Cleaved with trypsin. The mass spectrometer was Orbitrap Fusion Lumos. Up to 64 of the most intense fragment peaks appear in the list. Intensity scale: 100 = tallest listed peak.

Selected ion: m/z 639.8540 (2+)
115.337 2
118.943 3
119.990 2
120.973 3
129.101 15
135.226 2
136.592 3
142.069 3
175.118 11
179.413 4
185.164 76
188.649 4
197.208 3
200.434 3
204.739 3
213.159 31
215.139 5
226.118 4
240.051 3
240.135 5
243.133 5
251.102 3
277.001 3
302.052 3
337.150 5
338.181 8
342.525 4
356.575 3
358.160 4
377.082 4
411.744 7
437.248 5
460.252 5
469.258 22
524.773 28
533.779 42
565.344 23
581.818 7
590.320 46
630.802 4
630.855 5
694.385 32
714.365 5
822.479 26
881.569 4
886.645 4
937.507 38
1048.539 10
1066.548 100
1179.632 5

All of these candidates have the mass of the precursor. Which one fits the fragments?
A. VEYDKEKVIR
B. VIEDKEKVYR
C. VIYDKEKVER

B: VIEDKEKVYR. Number of matched b and y ions: 3 for A, 15 for B and 6 for C.

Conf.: 99%
Interpreted peaks: 1066.55 y8 | 185.16 a2 | 590.32 y9^2 | 533.78 y8^2 | 937.51 y7 | 694.39 y5 | 213.16 b2 | 524.77 y8-18^2 | 822.48 y6 | 565.34 y4 | 469.26 y7^2 | 175.12 y1 | 1048.54 y8-18 | 338.18 y2 | 411.74 y6^2 | 630.86 precursor-18^2 | 243.13 int. IE | 437.25 y3 | 215.14 int. IE-28 | 1179.63 y9 | 460.25 y7-18^2 | 714.37 b6 | 358.16 int. IED